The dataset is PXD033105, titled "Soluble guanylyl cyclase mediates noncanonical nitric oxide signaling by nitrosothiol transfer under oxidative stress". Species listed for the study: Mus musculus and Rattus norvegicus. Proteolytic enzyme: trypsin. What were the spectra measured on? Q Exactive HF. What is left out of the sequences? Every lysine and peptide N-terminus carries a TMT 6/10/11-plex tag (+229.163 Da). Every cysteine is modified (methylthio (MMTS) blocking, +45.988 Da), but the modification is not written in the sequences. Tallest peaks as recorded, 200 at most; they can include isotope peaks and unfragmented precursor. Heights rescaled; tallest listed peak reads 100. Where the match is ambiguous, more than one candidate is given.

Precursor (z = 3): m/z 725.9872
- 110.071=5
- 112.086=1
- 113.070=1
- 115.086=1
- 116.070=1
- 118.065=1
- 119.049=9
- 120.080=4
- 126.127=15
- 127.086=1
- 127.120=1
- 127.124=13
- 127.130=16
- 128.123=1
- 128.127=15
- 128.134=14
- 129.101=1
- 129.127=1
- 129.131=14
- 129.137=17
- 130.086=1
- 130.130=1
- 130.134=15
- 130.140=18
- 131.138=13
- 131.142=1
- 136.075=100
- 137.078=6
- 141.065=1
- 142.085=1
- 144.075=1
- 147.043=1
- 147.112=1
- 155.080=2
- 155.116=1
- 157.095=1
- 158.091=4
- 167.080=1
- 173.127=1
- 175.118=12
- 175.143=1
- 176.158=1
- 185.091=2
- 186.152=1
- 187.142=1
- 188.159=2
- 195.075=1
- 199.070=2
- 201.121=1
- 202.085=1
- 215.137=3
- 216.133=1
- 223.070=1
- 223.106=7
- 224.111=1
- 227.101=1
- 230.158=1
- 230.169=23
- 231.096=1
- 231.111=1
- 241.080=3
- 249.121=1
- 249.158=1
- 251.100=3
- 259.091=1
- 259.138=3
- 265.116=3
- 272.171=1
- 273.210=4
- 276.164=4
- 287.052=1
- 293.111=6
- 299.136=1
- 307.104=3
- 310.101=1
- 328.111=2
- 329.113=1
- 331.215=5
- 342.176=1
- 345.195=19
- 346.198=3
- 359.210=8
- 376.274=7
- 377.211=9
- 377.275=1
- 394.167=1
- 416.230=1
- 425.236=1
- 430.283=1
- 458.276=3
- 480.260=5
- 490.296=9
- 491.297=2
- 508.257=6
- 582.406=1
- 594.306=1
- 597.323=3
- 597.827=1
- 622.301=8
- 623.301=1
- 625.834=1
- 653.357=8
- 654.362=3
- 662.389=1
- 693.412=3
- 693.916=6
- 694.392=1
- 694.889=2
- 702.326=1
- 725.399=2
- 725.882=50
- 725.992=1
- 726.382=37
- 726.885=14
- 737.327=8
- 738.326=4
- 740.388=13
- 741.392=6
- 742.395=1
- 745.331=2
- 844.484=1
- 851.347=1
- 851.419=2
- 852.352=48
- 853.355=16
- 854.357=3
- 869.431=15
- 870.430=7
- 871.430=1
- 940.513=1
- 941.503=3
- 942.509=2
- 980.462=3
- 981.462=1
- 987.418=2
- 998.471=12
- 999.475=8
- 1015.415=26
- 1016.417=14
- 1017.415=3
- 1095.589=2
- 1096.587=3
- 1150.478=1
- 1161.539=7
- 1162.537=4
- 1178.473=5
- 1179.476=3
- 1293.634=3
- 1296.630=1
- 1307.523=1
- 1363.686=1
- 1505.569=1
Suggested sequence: DYNDDYYEESYLTTR
Certainty: almost certain, 99%
Also possible: none found
Mods: only the fixed ones
Molecular formula: C93[13C]4H135N20[15N]O36
Theoretical neutral mass: 2174.9483 Da
Error: -3.9 ppm
Explained intensity: 72%
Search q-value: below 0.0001
Taxon: Rattus norvegicus
Measured neutral mass: 2174.940 Da
Assignments:
175.118,y1
276.164,y2
377.211,y3
490.296,y4
653.357,y5
740.388,y6
869.431,y7
998.471,y8
1161.539,y9
345.195,b1
508.257,b2
622.301,b3
737.327,b4
852.352,b5
1015.415,b6
1178.473,b7
1307.523,b8
158.091,y1-NH3
259.138,y2-NH3
851.419,y7-H2O
980.462,y8-H2O
1505.569,b10-H2O
480.260,a2
594.306,a3
987.418,a6
1150.478,a7
187.142,int LT-CO
215.137,int LT
223.106,int SY-CO
231.096,int EE-CO
241.080,int EE-H2O
251.100,int SY
259.091,int EE
265.116,int YE-CO
293.111,int YE
112.086,imm. R-NH3
136.075,imm. Y
230.169,whole tag
126.127,reporter ion
127.120,reporter ion
127.124,reporter ion
127.130,reporter ion
128.123,reporter ion
128.127,reporter ion
128.134,reporter ion
129.127,reporter ion
129.131,reporter ion
129.137,reporter ion
130.130,reporter ion
130.134,reporter ion
130.140,reporter ion
131.138,reporter ion
131.142,reporter ion
137.078,imm. Y iso1
224.111,int SY-CO iso1
346.198,b1 iso1
491.297,y4 iso1
623.301,b3 iso1
654.362,y5 iso1
738.326,b4 iso1
741.392,y6 iso1
742.395,y6 iso2
853.355,b5 iso1
854.357,b5 iso2
870.430,y7 iso1
871.430,y7 iso2
981.462,y8-H2O iso1
999.475,y8 iso1
1016.417,b6 iso1
1017.415,b6 iso2
1162.537,y9 iso1
1179.476,b7 iso1